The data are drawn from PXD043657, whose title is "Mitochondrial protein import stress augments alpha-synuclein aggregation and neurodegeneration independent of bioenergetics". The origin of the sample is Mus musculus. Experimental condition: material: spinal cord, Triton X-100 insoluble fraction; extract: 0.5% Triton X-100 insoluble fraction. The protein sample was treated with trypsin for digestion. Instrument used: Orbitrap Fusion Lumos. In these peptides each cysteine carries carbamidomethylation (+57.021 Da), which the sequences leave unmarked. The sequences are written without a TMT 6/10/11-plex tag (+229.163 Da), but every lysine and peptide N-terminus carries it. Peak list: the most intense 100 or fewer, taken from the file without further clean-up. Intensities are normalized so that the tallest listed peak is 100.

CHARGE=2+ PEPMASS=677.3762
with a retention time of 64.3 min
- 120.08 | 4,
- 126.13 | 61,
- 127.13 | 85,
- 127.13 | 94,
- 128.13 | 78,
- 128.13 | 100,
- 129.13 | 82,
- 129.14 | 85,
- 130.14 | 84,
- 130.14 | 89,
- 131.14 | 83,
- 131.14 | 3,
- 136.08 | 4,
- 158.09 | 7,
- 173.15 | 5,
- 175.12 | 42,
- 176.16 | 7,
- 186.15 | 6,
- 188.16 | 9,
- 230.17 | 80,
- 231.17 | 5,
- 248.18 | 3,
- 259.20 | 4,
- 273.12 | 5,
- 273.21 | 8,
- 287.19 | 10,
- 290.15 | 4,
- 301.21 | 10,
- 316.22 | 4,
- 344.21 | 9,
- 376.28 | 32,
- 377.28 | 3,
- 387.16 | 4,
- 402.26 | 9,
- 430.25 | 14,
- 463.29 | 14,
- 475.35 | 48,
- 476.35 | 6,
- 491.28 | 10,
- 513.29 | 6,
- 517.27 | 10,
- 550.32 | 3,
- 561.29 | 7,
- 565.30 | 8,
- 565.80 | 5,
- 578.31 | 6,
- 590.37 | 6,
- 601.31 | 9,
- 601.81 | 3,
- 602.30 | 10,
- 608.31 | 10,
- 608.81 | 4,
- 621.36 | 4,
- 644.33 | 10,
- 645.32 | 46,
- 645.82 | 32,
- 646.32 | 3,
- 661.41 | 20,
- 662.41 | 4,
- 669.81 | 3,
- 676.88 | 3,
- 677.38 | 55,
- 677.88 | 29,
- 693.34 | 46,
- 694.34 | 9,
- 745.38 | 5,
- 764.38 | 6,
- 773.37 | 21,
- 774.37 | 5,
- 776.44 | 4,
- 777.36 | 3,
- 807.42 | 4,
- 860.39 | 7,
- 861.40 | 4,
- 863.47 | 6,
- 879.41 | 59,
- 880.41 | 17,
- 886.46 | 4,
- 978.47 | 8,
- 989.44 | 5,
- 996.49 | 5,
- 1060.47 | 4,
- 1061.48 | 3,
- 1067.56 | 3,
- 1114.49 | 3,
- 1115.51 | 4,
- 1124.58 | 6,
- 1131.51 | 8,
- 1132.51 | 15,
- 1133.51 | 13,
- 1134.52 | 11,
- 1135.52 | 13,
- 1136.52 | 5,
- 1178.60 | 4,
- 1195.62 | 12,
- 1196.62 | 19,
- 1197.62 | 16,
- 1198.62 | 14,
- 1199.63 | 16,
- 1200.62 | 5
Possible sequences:
- GGFSDADVK (0.99)
Modifications: only the fixed ones; Cleavages seen: 8 of 8; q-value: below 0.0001; Taxon: Mus musculus; Precursor neutral mass: 1352.738 Da
Fragment matches:
- imm(F), 120.08
- reporter, 126.13
- reporter, 127.13
- reporter, 127.13
- reporter, 128.13
- reporter, 128.13
- reporter, 129.13
- reporter, 129.14
- reporter, 130.14
- reporter, 130.14
- reporter, 131.14
- reporter, 131.14
- tag ion, 230.17
- tag ion 13C, 231.17
- a1, 259.20
- b1, 287.19
- a2, 316.22
- b2, 344.21
- y1, 376.28
- y1 13C, 377.28
- a3, 463.29
- y2, 475.35
- y2 13C, 476.35
- b3, 491.28
- a4, 550.32
- b4, 578.31
- y3, 590.37
- y4, 661.41
- y4 13C, 662.41
- precursor²⁺, 677.38
- precursor²⁺ 13C, 677.88
- b5, 693.34
- b5 13C, 694.34
- b6, 764.38
- y5, 776.44
- y6, 863.47
- b7, 879.41
- b7 13C, 880.41
- b8, 978.47
- y8, 1067.56